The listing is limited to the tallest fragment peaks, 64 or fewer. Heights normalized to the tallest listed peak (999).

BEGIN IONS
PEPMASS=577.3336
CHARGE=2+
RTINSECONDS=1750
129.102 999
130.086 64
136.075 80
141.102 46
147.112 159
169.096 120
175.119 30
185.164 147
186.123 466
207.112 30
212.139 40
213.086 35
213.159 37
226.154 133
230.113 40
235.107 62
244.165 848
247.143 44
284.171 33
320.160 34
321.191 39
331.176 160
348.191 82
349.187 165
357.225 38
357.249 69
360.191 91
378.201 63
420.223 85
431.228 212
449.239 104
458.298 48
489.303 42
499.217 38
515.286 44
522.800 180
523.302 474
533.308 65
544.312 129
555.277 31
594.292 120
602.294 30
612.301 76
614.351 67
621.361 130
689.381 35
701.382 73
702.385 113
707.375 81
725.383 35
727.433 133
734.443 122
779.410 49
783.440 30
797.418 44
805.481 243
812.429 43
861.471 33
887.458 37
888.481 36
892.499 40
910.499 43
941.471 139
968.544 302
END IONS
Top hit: GKYAIYTIPK - almost certain, 99%
Modifications: none
Precursor error: -1.4 ppm
Cleavages seen: 8 of 9
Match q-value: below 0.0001
Measured neutral mass: 1152.653 Da
Ion assignments:
129.102  y(1)-H2O
244.165  y(2)
186.123  b(2)
968.544  y(8)
805.481  y(7)
349.187  b(3)
331.176  b(3)-H2O
147.112  y(1)
226.154  y(2)-H2O
621.361  y(5)
734.443  y(6)
169.096  b(2)-NH3
449.239  internal AIYT
360.191  internal IYT-H2O
420.223  b(4)
348.191  internal YAI
136.075  imm Y
357.249  y(3)
533.308  b(5)
130.086  y(1)-NH3
378.201  internal IYT
235.107  internal YA
779.410  b(7)-H2O
458.298  y(4)
797.418  b(7)
910.499  b(8)
892.499  b(8)-H2O
321.191  a(3)
207.112  internal YA-CO
Likely co-fragmented peptide: KGSEIVLIGQPDVKDK/3 at m/z 575.99, with y(4) 489.303, b(6) 614.351, y(6) 701.382, b(7) 727.433

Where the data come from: Origin (species): Flavobacterium johnsoniae UW101. The protein sample was treated with trypsin for digestion. Instrument for these spectra: Orbitrap Fusion Lumos.